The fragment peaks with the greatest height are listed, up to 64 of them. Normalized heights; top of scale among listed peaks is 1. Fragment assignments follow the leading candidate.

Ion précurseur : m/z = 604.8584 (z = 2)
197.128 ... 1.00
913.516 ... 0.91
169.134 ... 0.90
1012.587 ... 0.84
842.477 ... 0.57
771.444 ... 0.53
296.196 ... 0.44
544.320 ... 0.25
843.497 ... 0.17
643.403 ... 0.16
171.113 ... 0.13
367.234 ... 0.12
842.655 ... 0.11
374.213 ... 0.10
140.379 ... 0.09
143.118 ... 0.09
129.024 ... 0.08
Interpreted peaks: 374.21 [y3], 544.32 [y5], 771.44 [y8], 842.48 [y9], 913.52 [y10], 1012.59 [y11], 197.13 [b2], 296.20 [b3], 367.23 [b4], 169.13 [a2], 143.12 [internal-VA-CO], 171.11 [internal-VA]
Top hit: PVVAAGAVGLAQR (confidence 99%)
Mass error: -1.2 ppm; Intensity explained: 91%; Cleavages seen: 6 of 12; Source protein: Medium-chain specific acyl-CoA dehydrogenase, mitochondrial (ACADM, P11310); Location: 282-294; Neutral mass: 1207.702 Da; Residues the ladder does not order: P1-V2, G6-V8, G9-L10, A11-R13

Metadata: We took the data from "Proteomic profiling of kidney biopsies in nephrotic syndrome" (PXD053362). This sample is of Homo sapiens origin. Kidney biopsies from children and adults with idiopathic nephrotic syndrome, classified as minimal change disease or focal segmental glomerulosclerosis across three age groups, were laser-microdissected into glomeruli and tubulointerstitium and analysed by label-free proteomics. The aim was to find proteomic patterns related to histological pattern and age. Sample details: material: laser-microdissected kidney biopsy tissue (FFPE); clinical group: idiopathic nephrotic syndrome. The sample was digested using trypsin. Precursors were fragmented using HCD; instrument: Orbitrap Exploris 480.